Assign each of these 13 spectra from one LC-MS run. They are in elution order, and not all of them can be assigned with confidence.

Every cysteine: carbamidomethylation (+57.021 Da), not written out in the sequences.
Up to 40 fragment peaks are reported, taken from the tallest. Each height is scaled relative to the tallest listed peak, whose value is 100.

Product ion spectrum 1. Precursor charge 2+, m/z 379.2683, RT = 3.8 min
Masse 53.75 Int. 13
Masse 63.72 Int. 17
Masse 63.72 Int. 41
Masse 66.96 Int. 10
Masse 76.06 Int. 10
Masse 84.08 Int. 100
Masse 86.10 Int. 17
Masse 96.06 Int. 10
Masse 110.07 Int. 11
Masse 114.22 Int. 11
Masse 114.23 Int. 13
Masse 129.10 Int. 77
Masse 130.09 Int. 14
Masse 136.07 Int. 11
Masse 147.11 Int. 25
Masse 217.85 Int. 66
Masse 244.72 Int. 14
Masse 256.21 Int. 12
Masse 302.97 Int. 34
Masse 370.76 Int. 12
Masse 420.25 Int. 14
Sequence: unknown

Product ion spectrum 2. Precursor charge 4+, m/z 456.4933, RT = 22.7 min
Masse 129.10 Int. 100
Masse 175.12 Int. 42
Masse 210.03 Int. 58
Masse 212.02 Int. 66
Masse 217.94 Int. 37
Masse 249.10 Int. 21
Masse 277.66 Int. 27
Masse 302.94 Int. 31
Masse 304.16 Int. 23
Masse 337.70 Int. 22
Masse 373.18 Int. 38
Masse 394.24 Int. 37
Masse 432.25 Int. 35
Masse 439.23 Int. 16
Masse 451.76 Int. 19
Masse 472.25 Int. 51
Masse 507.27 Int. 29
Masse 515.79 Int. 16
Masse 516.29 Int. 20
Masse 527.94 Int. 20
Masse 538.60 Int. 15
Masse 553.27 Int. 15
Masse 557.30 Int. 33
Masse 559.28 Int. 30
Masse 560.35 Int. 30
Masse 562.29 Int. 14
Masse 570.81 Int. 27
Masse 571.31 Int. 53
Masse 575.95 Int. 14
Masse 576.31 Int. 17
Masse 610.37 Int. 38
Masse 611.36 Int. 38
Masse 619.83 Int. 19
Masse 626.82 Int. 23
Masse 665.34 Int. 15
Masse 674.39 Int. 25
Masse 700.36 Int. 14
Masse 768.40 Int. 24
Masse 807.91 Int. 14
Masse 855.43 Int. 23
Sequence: LQHGTQQQDLNKKER, 99%
Explained peaks:
Masse 129.10 Int. 100 none
Masse 175.12 Int. 42 y1
Masse 210.03 Int. 58 none
Masse 212.02 Int. 66 none
Masse 217.94 Int. 37 none
Masse 249.10 Int. 21 none
Masse 277.66 Int. 27 none
Masse 302.94 Int. 31 none
Masse 304.16 Int. 23 y2
Masse 337.70 Int. 22 y5 2+
Masse 373.18 Int. 38 none
Masse 394.24 Int. 37 y6 2+
Masse 432.25 Int. 35 y3
Masse 439.23 Int. 16 none
Masse 451.76 Int. 19 y7 2+
Masse 472.25 Int. 51 none
Masse 507.27 Int. 29 b13 3+
Masse 515.79 Int. 16 y8 2+
Masse 516.29 Int. 20 y8 2+ 13C
Masse 527.94 Int. 20 y13 3+
Masse 538.60 Int. 15 none
Masse 553.27 Int. 15 none
Masse 557.30 Int. 33 none
Masse 559.28 Int. 30 none
Masse 560.35 Int. 30 y4
Masse 562.29 Int. 14 none
Masse 570.81 Int. 27 y9-H2O 2+
Masse 571.31 Int. 53 y9-NH3 2+
Masse 575.95 Int. 14 none
Masse 576.31 Int. 17 none
Masse 610.37 Int. 38 none
Masse 611.36 Int. 38 none
Masse 619.83 Int. 19 none
Masse 626.82 Int. 23 none
Masse 665.34 Int. 15 b6
Masse 674.39 Int. 25 y5
Masse 700.36 Int. 14 none
Masse 768.40 Int. 24 none
Masse 807.91 Int. 14 none
Masse 855.43 Int. 23 y14 2+

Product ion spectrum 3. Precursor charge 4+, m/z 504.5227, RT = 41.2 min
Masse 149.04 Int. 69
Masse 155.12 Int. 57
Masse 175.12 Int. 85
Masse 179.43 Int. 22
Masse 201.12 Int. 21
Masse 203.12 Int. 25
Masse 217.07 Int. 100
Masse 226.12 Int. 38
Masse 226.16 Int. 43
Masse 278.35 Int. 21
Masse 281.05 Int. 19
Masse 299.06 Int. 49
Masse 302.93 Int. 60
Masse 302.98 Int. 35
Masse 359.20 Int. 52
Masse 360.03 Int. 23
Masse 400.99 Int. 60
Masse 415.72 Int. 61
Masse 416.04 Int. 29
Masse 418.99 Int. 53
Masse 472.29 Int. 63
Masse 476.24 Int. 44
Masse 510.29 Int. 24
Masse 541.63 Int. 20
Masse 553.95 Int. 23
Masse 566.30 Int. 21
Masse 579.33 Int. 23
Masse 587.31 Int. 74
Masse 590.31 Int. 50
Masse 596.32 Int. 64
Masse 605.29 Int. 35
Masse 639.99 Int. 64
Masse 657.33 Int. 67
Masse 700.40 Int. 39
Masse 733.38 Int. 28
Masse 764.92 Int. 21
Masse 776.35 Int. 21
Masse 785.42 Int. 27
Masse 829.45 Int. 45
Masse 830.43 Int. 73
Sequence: GRQTVDKVMGIPKETAER, 90%
Explained peaks:
Masse 149.04 Int. 69 none
Masse 155.12 Int. 57 none
Masse 175.12 Int. 85 y1
Masse 179.43 Int. 22 none
Masse 201.12 Int. 21 none
Masse 203.12 Int. 25 none
Masse 217.07 Int. 100 none
Masse 226.12 Int. 38 none
Masse 226.16 Int. 43 none
Masse 278.35 Int. 21 none
Masse 281.05 Int. 19 none
Masse 299.06 Int. 49 none
Masse 302.93 Int. 60 none
Masse 302.98 Int. 35 none
Masse 359.20 Int. 52 none
Masse 360.03 Int. 23 none
Masse 400.99 Int. 60 none
Masse 415.72 Int. 61 y7 2+
Masse 416.04 Int. 29 none
Masse 418.99 Int. 53 none
Masse 472.29 Int. 63 none
Masse 476.24 Int. 44 y4
Masse 510.29 Int. 24 none
Masse 541.63 Int. 20 none
Masse 553.95 Int. 23 none
Masse 566.30 Int. 21 y10 2+
Masse 579.33 Int. 23 none
Masse 587.31 Int. 74 none
Masse 590.31 Int. 50 none
Masse 596.32 Int. 64 none
Masse 605.29 Int. 35 y5
Masse 639.99 Int. 64 none
Masse 657.33 Int. 67 b6
Masse 700.40 Int. 39 none
Masse 733.38 Int. 28 y6
Masse 764.92 Int. 21 none
Masse 776.35 Int. 21 none
Masse 785.42 Int. 27 b7
Masse 829.45 Int. 45 none
Masse 830.43 Int. 73 y7

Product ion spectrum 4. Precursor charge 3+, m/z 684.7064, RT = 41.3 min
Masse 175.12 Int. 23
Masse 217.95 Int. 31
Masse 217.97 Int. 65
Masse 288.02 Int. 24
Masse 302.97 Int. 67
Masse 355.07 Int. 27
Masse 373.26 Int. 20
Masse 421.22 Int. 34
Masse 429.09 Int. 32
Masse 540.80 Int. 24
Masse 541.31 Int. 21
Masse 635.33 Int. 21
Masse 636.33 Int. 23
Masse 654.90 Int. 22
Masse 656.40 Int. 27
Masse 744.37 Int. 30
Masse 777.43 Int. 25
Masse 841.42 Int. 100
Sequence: unidentified

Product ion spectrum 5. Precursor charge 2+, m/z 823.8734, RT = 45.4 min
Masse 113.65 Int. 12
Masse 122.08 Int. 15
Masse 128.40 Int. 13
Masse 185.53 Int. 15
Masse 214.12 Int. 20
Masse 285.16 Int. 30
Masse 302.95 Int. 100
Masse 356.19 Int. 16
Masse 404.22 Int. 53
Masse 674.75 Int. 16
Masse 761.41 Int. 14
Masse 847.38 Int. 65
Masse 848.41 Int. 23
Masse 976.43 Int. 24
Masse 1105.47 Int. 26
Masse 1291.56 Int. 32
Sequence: K[Acetyl]NACNGDSGGPLVCR, 50%
Explained peaks:
Masse 113.65 Int. 12 none
Masse 122.08 Int. 15 none
Masse 128.40 Int. 13 none
Masse 185.53 Int. 15 none
Masse 214.12 Int. 20 none
Masse 285.16 Int. 30 b2
Masse 302.95 Int. 100 none
Masse 356.19 Int. 16 b3
Masse 404.22 Int. 53 none
Masse 674.75 Int. 16 none
Masse 761.41 Int. 14 none
Masse 847.38 Int. 65 none
Masse 848.41 Int. 23 none
Masse 976.43 Int. 24 none
Masse 1105.47 Int. 26 none
Masse 1291.56 Int. 32 y12

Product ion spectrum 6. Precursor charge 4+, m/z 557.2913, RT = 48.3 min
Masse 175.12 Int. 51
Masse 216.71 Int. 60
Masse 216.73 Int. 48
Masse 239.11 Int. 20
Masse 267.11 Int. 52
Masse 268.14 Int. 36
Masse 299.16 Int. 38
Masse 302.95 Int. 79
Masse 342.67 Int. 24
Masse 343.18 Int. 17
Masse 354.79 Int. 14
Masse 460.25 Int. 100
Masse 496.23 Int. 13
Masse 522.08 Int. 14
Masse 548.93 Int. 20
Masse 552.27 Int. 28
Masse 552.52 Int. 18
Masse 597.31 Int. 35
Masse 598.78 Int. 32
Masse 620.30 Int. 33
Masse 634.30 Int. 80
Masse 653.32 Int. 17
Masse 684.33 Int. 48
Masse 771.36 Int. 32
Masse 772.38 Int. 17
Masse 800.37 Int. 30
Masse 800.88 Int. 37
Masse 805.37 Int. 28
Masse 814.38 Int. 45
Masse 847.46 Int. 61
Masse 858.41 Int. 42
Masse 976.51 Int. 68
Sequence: none found

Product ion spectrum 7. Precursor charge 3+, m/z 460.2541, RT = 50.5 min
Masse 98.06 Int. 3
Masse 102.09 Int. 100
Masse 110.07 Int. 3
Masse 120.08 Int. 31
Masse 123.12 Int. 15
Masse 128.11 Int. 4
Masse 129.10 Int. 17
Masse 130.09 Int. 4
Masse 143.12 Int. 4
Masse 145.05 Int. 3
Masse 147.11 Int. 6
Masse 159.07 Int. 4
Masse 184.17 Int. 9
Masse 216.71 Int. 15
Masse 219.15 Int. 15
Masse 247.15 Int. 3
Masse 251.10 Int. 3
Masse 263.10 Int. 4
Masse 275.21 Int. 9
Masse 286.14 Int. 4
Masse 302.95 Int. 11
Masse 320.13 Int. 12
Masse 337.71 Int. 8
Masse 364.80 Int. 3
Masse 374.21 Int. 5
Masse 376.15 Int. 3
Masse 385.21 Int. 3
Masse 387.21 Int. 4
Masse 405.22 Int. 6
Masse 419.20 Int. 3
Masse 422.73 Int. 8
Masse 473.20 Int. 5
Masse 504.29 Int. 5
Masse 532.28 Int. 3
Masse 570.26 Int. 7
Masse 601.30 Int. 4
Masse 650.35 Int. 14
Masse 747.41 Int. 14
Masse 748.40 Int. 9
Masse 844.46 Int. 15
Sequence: QLYNIYAKHTK, 50%
Explained peaks:
Masse 98.06 Int. 3 none
Masse 102.09 Int. 100 none
Masse 110.07 Int. 3 imm(H)
Masse 120.08 Int. 31 none
Masse 123.12 Int. 15 none
Masse 128.11 Int. 4 none
Masse 129.10 Int. 17 y1-H2O
Masse 130.09 Int. 4 y1-NH3
Masse 143.12 Int. 4 none
Masse 145.05 Int. 3 none
Masse 147.11 Int. 6 y1
Masse 159.07 Int. 4 none
Masse 184.17 Int. 9 none
Masse 216.71 Int. 15 none
Masse 219.15 Int. 15 none
Masse 247.15 Int. 3 none
Masse 251.10 Int. 3 none
Masse 263.10 Int. 4 none
Masse 275.21 Int. 9 none
Masse 286.14 Int. 4 none
Masse 302.95 Int. 11 none
Masse 320.13 Int. 12 none
Masse 337.71 Int. 8 none
Masse 364.80 Int. 3 none
Masse 374.21 Int. 5 y6 2+
Masse 376.15 Int. 3 none
Masse 385.21 Int. 3 y3
Masse 387.21 Int. 4 b3-H2O
Masse 405.22 Int. 6 b3
Masse 419.20 Int. 3 none
Masse 422.73 Int. 8 none
Masse 473.20 Int. 5 none
Masse 504.29 Int. 5 none
Masse 532.28 Int. 3 none
Masse 570.26 Int. 7 none
Masse 601.30 Int. 4 none
Masse 650.35 Int. 14 none
Masse 747.41 Int. 14 y6
Masse 748.40 Int. 9 none
Masse 844.46 Int. 15 none

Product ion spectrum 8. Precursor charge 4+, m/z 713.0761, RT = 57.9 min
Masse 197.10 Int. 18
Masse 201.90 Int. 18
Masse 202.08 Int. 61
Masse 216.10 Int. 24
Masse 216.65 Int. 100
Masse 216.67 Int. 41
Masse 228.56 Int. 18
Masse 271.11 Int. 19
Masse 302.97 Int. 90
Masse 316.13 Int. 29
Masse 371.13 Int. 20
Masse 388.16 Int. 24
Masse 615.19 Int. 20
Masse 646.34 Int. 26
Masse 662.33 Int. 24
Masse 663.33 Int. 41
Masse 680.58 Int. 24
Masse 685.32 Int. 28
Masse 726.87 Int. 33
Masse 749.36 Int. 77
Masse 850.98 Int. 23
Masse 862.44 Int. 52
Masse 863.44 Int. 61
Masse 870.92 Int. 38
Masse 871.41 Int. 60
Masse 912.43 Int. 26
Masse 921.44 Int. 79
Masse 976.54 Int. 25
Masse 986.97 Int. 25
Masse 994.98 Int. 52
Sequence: unknown

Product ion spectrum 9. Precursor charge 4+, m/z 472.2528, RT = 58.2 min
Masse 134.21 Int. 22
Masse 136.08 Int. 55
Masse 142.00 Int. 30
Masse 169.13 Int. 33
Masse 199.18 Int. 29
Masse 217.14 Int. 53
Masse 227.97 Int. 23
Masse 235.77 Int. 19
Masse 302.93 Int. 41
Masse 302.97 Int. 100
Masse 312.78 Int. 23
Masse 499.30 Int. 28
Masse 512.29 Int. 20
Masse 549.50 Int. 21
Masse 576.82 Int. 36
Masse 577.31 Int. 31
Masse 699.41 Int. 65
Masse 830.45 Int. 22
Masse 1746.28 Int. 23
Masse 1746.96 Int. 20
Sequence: QSLEYLEQVRQHLSR, 60%
Explained peaks:
Masse 134.21 Int. 22 none
Masse 136.08 Int. 55 imm(Y)
Masse 142.00 Int. 30 none
Masse 169.13 Int. 33 none
Masse 199.18 Int. 29 none
Masse 217.14 Int. 53 none
Masse 227.97 Int. 23 none
Masse 235.77 Int. 19 none
Masse 302.93 Int. 41 none
Masse 302.97 Int. 100 none
Masse 312.78 Int. 23 none
Masse 499.30 Int. 28 none
Masse 512.29 Int. 20 y4
Masse 549.50 Int. 21 none
Masse 576.82 Int. 36 y9 2+
Masse 577.31 Int. 31 none
Masse 699.41 Int. 65 none
Masse 830.45 Int. 22 none
Masse 1746.28 Int. 23 none
Masse 1746.96 Int. 20 none

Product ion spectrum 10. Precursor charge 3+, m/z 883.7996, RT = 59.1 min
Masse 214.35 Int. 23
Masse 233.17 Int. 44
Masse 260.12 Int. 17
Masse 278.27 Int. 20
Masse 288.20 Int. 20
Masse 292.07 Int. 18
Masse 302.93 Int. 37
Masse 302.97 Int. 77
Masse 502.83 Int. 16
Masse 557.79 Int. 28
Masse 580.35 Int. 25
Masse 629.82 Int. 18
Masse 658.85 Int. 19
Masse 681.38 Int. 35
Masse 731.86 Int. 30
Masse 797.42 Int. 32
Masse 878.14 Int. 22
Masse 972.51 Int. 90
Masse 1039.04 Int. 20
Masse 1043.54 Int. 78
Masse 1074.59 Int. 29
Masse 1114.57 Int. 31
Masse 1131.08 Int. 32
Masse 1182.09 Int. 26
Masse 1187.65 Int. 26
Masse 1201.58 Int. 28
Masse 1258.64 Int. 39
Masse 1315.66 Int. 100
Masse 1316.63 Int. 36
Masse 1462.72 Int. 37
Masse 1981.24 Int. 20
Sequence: FLKGQKDVSALFGGSAASGFHQQLR, 90%
Explained peaks:
Masse 214.35 Int. 23 none
Masse 233.17 Int. 44 a2
Masse 260.12 Int. 17 none
Masse 278.27 Int. 20 none
Masse 288.20 Int. 20 y2
Masse 292.07 Int. 18 none
Masse 302.93 Int. 37 none
Masse 302.97 Int. 77 none
Masse 502.83 Int. 16 none
Masse 557.79 Int. 28 y10 2+
Masse 580.35 Int. 25 none
Masse 629.82 Int. 18 y12 2+
Masse 658.85 Int. 19 none
Masse 681.38 Int. 35 y5
Masse 731.86 Int. 30 y14 2+
Masse 797.42 Int. 32 none
Masse 878.14 Int. 22 p-NH3 3+
Masse 972.51 Int. 90 y8
Masse 1039.04 Int. 20 none
Masse 1043.54 Int. 78 y9
Masse 1074.59 Int. 29 b10
Masse 1114.57 Int. 31 y10
Masse 1131.08 Int. 32 y22 2+
Masse 1182.09 Int. 26 none
Masse 1187.65 Int. 26 none
Masse 1201.58 Int. 28 y11
Masse 1258.64 Int. 39 y12
Masse 1315.66 Int. 100 y13
Masse 1316.63 Int. 36 none
Masse 1462.72 Int. 37 y14
Masse 1981.24 Int. 20 none

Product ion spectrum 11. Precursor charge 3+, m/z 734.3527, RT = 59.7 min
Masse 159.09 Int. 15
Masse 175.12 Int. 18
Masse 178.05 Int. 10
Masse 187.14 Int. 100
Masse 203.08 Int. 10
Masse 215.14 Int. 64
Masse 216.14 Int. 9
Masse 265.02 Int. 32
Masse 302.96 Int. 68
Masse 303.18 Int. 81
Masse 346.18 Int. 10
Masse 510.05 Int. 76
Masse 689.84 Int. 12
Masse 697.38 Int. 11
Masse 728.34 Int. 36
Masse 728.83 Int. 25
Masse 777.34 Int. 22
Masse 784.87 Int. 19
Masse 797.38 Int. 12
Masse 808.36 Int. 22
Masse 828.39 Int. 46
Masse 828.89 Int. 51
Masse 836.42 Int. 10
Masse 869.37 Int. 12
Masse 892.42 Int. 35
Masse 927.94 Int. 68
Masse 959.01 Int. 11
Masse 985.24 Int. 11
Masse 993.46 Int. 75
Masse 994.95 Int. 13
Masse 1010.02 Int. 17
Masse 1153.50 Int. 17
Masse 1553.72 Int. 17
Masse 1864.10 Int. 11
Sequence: unassigned

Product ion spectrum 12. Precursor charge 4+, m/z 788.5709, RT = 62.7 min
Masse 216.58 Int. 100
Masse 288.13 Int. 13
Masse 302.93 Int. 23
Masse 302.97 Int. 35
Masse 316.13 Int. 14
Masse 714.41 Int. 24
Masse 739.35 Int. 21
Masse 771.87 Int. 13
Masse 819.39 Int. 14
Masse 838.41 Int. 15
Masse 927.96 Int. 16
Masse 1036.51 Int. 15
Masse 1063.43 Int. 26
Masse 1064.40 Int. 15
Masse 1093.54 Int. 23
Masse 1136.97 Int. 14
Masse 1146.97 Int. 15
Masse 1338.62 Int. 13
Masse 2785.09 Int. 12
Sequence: no reliable match

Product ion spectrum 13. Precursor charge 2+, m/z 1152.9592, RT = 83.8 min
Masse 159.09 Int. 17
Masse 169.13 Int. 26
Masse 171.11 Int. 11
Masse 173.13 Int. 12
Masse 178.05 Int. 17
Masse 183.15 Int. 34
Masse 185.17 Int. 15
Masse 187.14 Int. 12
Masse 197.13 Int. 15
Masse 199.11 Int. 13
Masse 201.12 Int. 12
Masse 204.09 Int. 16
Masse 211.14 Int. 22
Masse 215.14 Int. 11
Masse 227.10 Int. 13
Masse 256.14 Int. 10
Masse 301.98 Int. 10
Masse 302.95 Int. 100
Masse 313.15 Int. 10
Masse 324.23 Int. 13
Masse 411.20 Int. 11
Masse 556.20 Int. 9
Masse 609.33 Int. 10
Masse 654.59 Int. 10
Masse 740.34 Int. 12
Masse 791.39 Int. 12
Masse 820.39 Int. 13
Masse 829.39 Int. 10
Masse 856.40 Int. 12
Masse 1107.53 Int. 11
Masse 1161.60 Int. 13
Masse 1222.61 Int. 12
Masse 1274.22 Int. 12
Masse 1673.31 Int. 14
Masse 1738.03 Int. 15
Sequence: no confident match

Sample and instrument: Species: Homo sapiens. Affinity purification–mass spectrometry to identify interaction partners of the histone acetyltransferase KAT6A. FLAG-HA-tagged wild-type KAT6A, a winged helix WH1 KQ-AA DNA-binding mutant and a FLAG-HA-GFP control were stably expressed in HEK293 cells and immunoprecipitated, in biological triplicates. Recorded for this sample: strain: HEK293; material: cells; extract: FLAG immunoprecipitation. The protein sample was treated with trypsin for digestion. Precursors were fragmented using HCD; instrument: Q Exactive HF.